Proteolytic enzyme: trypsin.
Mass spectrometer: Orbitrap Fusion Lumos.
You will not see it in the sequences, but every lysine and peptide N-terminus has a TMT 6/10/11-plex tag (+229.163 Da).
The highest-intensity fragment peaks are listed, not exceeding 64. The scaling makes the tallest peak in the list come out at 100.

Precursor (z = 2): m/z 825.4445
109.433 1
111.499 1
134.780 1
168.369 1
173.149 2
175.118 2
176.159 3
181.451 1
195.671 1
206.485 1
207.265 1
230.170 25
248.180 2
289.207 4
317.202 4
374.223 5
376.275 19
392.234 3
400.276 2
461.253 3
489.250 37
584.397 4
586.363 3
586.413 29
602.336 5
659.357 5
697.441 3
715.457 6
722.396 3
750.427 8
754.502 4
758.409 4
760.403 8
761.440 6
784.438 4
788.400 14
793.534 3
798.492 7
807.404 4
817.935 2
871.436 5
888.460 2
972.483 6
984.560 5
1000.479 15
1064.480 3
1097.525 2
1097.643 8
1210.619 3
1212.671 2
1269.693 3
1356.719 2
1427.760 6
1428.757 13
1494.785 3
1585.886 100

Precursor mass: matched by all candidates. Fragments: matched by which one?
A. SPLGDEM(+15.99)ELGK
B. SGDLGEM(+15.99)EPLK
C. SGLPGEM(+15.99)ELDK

Option: B; peptide: SGDLGEM(+15.99)EPLK. b and y ion matches: 2 for A, 10 for B and 3 for C.

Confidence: almost certain
What each peak is: 230.170 is intact tag, 289.207 is a1, 317.202 is b1, 374.223 is b2, 376.275 is y1, 461.253 is a3, 489.250 is b3, 586.413 is y3, 602.336 is b4, 659.357 is b5, 697.441 is y4-H2O, 715.457 is y4, 760.403 is a6, 788.400 is b6, 798.492 is y5-CH4SO, 871.436 is b7-CH4SO, 984.560 is y7-CH4SO, 1000.479 is b8-CH4SO, 1064.480 is b8, 1097.643 is y8-CH4SO, 1210.619 is b10-CH4SO, 1212.671 is y9-CH4SO, 1269.693 is y10-CH4SO